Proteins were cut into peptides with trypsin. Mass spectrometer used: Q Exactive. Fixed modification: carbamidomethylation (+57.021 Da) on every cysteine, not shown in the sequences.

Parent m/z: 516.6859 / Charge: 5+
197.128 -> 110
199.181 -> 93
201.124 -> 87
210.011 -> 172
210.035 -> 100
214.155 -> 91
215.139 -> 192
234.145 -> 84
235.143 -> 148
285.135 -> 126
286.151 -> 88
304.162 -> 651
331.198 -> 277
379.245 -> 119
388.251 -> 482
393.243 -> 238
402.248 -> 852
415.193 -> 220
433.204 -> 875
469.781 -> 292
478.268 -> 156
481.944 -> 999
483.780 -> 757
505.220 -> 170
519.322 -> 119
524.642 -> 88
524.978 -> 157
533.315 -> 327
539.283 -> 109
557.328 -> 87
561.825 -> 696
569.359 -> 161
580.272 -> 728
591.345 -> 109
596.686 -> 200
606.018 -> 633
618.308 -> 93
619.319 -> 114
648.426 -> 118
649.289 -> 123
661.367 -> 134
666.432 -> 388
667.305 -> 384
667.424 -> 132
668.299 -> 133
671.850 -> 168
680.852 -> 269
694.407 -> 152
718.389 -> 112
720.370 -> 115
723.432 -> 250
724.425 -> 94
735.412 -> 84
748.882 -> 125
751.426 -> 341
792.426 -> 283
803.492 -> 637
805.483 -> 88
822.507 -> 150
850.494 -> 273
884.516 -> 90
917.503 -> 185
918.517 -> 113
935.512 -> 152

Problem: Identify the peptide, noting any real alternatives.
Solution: LIRPVSHYVGPPVRPFPSFEER (confidence 0.99)

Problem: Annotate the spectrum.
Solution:
y3	433.20
b7 2+	402.25
b8 2+	483.78
y4	580.27
b10 2+	561.83
y2	304.16
b7	803.49
b16 3+	606.02
b6	666.43
y5	667.31
b9 2+	533.32
y11 2+	680.85
b7-H2O 2+	393.24
y3-H2O	415.19
y11-H2O 2+	671.85
b14 3+ iso1	524.98
int(PPVRPF)	694.41
y13-H2O 2+	748.88
y5-H2O	649.29
b6-H2O	648.43
y12-H2O 2+	720.37
int(PV)	197.13
a2	199.18
b14 3+	524.64
y2-H2O	286.15

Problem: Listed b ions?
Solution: b6, b7, b8, b9, b10, b14 and b16.

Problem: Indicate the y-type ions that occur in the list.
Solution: y2, y3, y4, y5 and y11.

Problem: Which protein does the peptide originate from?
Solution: Citrate synthase (TGGT1_263130, S7WDG5), residues 585 to 606.

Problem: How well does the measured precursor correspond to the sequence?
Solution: Calc. m/z 516.6834, error +4.7 ppm.